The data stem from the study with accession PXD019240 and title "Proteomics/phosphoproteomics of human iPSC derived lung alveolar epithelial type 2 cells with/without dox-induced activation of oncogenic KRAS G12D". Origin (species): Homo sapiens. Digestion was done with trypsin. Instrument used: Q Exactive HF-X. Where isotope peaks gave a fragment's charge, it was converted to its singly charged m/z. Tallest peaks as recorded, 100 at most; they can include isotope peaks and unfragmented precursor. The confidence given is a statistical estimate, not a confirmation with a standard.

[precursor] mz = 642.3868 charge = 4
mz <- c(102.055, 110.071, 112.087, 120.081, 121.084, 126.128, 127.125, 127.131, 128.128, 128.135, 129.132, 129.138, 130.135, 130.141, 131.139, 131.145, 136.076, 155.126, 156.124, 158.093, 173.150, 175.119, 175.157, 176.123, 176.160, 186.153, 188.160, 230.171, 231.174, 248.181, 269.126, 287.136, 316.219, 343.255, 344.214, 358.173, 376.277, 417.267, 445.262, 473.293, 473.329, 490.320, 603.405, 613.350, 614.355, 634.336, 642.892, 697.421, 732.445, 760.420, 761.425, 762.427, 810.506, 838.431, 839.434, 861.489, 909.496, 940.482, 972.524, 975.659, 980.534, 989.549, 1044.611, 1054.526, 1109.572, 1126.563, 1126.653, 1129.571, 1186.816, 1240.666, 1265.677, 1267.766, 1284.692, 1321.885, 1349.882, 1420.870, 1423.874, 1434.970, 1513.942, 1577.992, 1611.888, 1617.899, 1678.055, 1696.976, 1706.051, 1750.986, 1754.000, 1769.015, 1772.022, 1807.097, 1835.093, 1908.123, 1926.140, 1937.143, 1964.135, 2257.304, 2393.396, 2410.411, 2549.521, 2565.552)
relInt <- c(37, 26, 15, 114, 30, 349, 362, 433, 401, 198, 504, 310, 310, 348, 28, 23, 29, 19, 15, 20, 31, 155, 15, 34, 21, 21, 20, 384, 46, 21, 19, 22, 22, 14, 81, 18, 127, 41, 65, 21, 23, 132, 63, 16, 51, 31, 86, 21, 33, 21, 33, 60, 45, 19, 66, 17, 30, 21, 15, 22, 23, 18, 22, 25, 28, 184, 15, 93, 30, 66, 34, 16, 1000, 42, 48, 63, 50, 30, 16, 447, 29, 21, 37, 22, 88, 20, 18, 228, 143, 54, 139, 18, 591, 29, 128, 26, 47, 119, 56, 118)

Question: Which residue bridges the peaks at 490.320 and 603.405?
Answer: The residue matching the gap of 113.085 is leucine or isoleucine (L/I), residue mass 113.084.

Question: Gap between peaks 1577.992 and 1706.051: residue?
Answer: The residue mass of glutamine (Q) is 128.059, which matches the gap of 128.059.

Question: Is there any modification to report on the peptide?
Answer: Yes, it has a TMT 6/10/11-plex tag on the N-terminus, a TMT 6/10/11-plex tag on K2, a TMT 6/10/11-plex tag on K4 and a TMT 6/10/11-plex tag on K13.

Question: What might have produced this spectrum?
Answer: [TMT6plex]-IK[TMT6plex]EK[TMT6plex]YIDQEELNK[TMT6plex] [confident]

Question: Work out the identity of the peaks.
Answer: 102.055 (Imm-E) | 126.128 (tag reporter) | 127.125 (tag reporter) | 127.131 (tag reporter) | 128.128 (tag reporter) | 128.135 (tag reporter) | 129.132 (tag reporter) | 129.138 (tag reporter) | 130.135 (tag reporter) | 130.141 (tag reporter) | 131.139 (tag reporter) | 131.145 (tag reporter) | 136.076 (Imm-Y) | 230.171 (whole tag) | 231.174 (whole tag isotope) | 343.255 (b1) | 376.277 (y1) | 473.293 (y2-NH3) | 490.320 (y2) | 603.405 (y3) | 732.445 (y4) | 861.489 (y5) | 972.524 (y6-NH3) | 989.549 (y6) | 1186.816 (b4) | 1321.885 (a5) | 1349.882 (b5) | 1577.992 (b7) | 1678.055 (a8) | 1706.051 (b8) | 1807.097 (a9) | 1835.093 (b9) | 1964.135 (b10)

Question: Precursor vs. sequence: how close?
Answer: Against the calculated m/z of 642.3870, the error is -0.3 ppm.

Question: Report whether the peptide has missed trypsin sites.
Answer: The missed-cleavage count is 2, with no cut after K2 and K4.

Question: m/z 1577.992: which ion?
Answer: It is b7 at m/z 1577.992: the first 7 residues (IKEKYID), charge 1+.

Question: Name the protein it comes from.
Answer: Heat shock protein HSP 90-alpha (HSP90AA1, P07900), residues 280 to 292; it is shared, with other genes numbering 2.